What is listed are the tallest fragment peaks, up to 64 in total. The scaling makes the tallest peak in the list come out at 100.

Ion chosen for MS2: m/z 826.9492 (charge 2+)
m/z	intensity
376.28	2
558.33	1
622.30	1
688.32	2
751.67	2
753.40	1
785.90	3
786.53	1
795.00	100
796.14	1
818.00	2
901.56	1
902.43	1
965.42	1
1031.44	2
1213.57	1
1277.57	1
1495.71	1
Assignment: [TMT6plex]-SGGQETIEM[Oxidation]VK[TMT6plex]
Confidence: 0.90
Other candidates: none
Modified residues: a TMT 6/10/11-plex tag on the N-terminus, oxidation on M9 and a TMT 6/10/11-plex tag on K11 | Precursor error: -1.1 ppm | Explained intensity: 9% | Bond coverage: 4 of 10 | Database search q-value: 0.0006 | Protein match: Desmocollin-2 (Dsc2, P55292) | Location: 778-788
Fragment assignments: y1 (376.28), y3 (622.30), b5 (688.32), parent-18(2+) (818.00), b7 (902.43), b8 (1031.44), b10 (1277.57)

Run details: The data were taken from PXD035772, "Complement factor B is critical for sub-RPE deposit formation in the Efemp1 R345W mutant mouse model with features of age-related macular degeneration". Taxonomy: Mus musculus. Protein digestion was performed with trypsin. Setup: Orbitrap Fusion Lumos, CID. Expect fragment mass errors of up to 0.5 m/z.